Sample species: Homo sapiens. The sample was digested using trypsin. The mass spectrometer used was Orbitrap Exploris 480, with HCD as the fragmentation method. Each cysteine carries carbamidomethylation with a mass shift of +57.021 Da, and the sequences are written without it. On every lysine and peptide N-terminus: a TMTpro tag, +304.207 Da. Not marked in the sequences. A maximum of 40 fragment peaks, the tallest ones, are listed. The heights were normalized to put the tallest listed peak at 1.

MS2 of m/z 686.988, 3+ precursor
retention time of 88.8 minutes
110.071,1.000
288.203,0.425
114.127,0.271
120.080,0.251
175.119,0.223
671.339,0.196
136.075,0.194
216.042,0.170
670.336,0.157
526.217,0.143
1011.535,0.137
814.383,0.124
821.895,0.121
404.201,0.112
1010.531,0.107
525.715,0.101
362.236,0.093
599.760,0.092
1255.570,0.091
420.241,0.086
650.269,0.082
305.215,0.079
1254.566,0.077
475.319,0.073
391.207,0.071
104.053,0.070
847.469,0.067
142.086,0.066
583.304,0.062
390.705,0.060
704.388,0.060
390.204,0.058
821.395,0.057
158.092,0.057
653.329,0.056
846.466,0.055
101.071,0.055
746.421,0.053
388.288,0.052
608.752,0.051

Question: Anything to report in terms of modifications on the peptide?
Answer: Yes. Reportable: phosphorylation on Y5.

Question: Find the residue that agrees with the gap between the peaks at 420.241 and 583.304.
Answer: The peaks are 163.063 apart, matching tyrosine (Y) with residue mass 163.063.

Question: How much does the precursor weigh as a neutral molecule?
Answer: M = (m/z − 1.00728) × 3 = 2057.942 Da.

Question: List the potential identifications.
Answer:
#1 DYSHY(+79.97)YTTIQDLR (confidence 90%)
#2 DYSHYY(+79.97)TTIQDLR (confidence 5%)
These differ only in where the modification sits.

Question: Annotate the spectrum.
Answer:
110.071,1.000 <imm H>
288.203,0.425 <y2>
114.127,0.271 <unassigned>
120.080,0.251 <unassigned>
175.119,0.223 <y1>
671.339,0.196 <unassigned>
136.075,0.194 <imm Y>
216.042,0.170 <imm Y(ph)>
670.336,0.157 <b3>
526.217,0.143 <unassigned>
1011.535,0.137 <unassigned>
814.383,0.124 <unassigned>
821.895,0.121 <unassigned>
404.201,0.112 <b4²⁺>
1010.531,0.107 <unassigned>
525.715,0.101 <b5²⁺>
362.236,0.093 <unassigned>
599.760,0.092 <unassigned>
1255.570,0.091 <unassigned>
420.241,0.086 <b1>
650.269,0.082 <unassigned>
305.215,0.079 <tag ion>
1254.566,0.077 <unassigned>
475.319,0.073 <unassigned>
391.207,0.071 <unassigned>
104.053,0.070 <unassigned>
847.469,0.067 <unassigned>
142.086,0.066 <unassigned>
583.304,0.062 <b2>
390.705,0.060 <unassigned>
704.388,0.060 <unassigned>
390.204,0.058 <unassigned>
821.395,0.057 <unassigned>
158.092,0.057 <y1-NH3>
653.329,0.056 <unassigned>
846.466,0.055 <y7>
101.071,0.055 <imm Q>
746.421,0.053 <unassigned>
388.288,0.052 <unassigned>
608.752,0.051 <unassigned>

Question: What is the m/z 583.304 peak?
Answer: m/z 583.304 corresponds to b2, i.e. the first 2 residues (DY), charge 1+.

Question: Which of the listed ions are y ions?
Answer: y1, y2 and y7.

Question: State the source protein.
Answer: Keratin, type I cytoskeletal 19 (KRT19, P08727), residues 126 to 138.

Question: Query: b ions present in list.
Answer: b1, b2, b3, b4 and b5.